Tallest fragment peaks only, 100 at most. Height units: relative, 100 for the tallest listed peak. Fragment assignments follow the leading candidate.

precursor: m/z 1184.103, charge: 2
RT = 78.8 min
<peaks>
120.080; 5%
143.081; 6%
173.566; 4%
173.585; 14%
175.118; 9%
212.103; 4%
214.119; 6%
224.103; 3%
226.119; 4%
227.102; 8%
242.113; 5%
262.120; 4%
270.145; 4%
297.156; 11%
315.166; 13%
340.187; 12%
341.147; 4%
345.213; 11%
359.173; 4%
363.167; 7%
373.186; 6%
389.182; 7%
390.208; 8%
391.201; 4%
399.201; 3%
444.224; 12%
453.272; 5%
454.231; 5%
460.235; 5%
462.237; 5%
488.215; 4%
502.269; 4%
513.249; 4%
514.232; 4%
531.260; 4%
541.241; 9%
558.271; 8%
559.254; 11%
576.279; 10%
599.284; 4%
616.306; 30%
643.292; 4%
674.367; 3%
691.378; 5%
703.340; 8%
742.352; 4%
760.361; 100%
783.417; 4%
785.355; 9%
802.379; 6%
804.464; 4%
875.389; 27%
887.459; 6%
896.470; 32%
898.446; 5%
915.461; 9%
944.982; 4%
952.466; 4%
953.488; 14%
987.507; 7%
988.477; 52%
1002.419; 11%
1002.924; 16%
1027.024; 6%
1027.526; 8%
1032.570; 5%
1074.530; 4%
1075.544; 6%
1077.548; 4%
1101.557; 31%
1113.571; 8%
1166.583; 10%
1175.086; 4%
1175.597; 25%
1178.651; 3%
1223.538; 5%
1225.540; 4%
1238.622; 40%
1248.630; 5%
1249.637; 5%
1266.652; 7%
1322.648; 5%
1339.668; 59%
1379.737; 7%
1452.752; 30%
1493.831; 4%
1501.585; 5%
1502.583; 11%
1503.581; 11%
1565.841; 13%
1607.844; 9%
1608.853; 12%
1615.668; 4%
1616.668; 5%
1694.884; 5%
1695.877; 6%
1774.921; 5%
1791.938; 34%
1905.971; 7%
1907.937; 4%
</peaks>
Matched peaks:
m/z 120.08: immonium F
m/z 143.08: b2
m/z 175.12: y1
m/z 212.10: int(NP)
m/z 214.12: b3
m/z 224.10: int(GSP-H2O)
m/z 227.10: int(PE)
m/z 242.11: int(GSP)
m/z 262.12: int(FN)
m/z 297.16: b4-H2O
m/z 315.17: b4
m/z 340.19: int(PEL)
m/z 341.15: int(NPE)
m/z 359.17: int(FNP)
m/z 363.17: int(TFN)
m/z 373.19: y3-NH3
m/z 390.21: y3
m/z 391.20: int(AATF)
m/z 444.22: b5-H2O
m/z 453.27: int(PELI)
m/z 454.23: int(NPEL)
m/z 462.24: b5
m/z 488.22: int(FNPE)
m/z 558.27: b6-H2O
m/z 559.25: b6-NH3
m/z 576.28: b6
m/z 599.28: y5-NH3
m/z 616.31: y5
m/z 691.38: int(PELITH)
m/z 703.34: y6
m/z 742.35: y7-H2O
m/z 760.36: y7
m/z 783.42: y14++
m/z 785.36: b8-NH3
m/z 802.38: b8
m/z 875.39: y8
m/z 887.46: y16-H2O++
m/z 896.47: y16++
m/z 915.46: b9
m/z 944.98: y17-NH3++
m/z 953.49: y17++
m/z 988.48: y9
m/z 1027.02: y18++
m/z 1027.53: y18++ 13C
m/z 1077.55: y19++
m/z 1101.56: y10
m/z 1175.09: precursor-H2O++
m/z 1175.60: precursor-NH3++
m/z 1238.62: y11
m/z 1248.63: b12-H2O
m/z 1249.64: b12-NH3
m/z 1266.65: b12
m/z 1322.65: y12-NH3
m/z 1339.67: y12
m/z 1379.74: b13
m/z 1452.75: y13
m/z 1565.84: y14
m/z 1607.84: b15
m/z 1608.85: b15 13C
m/z 1694.88: y15
m/z 1695.88: y15 13C
m/z 1774.92: y16-NH3
m/z 1791.94: y16
m/z 1905.97: y17
ID: AAATFNPELITHILDGSPENTR (prob. 99%)
PTMs: none; Monoisotopic mass: 2366.1866 Da; Bonds covered: 18 of 21; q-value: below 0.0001; Residues the ladder does not order: P18-E19, N20-T21

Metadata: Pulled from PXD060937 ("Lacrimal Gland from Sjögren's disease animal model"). The origin of the sample is Mus musculus. Lacrimal glands lysed in 8 M urea buffer, sonicated; 200 µg protein digested with trypsin/Lys-C on S-Trap; nanoLC (C18, 120 min gradient) on Orbitrap Fusion, DDA top-20 HCD, label-free quantitation. The sample: material: lacrimal gland; strain: NOR/LtJ (NOD-derived); health: Sjögren's disease model (dry eye); time: 38 weeks of age; extract: urea lysate, S-Trap tryptic digest. Enzymatic digestion was performed using trypsin. Fragmentation by HCD; spectra measured on Orbitrap Fusion ETD.